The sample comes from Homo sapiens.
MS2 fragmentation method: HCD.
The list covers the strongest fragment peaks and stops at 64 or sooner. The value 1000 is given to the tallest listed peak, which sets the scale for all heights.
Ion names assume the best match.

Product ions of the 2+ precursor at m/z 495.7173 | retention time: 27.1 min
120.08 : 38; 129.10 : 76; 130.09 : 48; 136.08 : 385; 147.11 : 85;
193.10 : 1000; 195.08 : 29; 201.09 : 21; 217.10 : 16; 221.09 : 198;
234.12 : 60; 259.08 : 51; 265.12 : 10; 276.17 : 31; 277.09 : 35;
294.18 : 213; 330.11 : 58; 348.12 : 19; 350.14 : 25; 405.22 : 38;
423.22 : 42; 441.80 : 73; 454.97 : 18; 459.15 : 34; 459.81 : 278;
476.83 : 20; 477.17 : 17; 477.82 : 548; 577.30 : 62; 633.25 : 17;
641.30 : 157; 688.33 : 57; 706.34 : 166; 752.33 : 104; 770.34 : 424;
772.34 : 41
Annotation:
147.11 y1
294.18 y2
423.22 y3
641.30 y5
770.34 y6
221.09 b2
350.14 b3
129.10 y1-H2O
130.09 y1-NH3
276.17 y2-H2O
405.22 y3-H2O
577.30 y5-CH4SO
706.34 y6-CH4SO
752.33 y6-H2O
633.25 b6-CH4SO
193.10 a2
201.09 AE internal
259.08 EM[Oxidation]-H2O internal
277.09 EM[Oxidation] internal
330.11 EM[Oxidation]A-H2O internal
348.12 EM[Oxidation]A internal
477.17 EM[Oxidation]AE internal
120.08 imm. F
136.08 imm. Y
Rank 1: GYEM[Oxidation]AEFK
How sure: 99%
Chemical formula: C44H63N9O15S | Cleavages seen: 5 of 7 | Protein match: mRNA turnover protein 4 homolog (MRTO4, Q9UKD2) | Position in protein: 194-201 | Residues whose order the peaks leave open: G1-Y2, M4-A5